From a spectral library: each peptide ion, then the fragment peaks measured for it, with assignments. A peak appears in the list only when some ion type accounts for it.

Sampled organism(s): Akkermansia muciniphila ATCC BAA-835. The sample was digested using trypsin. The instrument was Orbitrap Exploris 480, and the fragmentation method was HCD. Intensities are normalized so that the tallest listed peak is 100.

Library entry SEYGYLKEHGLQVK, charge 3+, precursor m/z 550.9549
938.54|23 y8; 810.45|21 y7;
773.41|8 y13-H2O++; 717.89|100 y12++;
636.36|72 y11++; 607.85|20 y10++;
544.34|16 y5; 526.32|20 y9++;
478.93|16 y12+++; 469.77|14 y8++;
384.16|17 internal-YGY; 246.18|10 y2;
221.09|10 internal-YG; 217.08|49 b2;
193.10|7 internal-YG-CO; 189.09|76 a2;
147.11|46 y1; 136.08|76 imm Y;
130.09|22 y1-NH3; 129.10|94 y1-H2O;
110.07|9 imm H; 102.06|6 imm E;
101.07|17 imm Q
Reliability: confident, 99%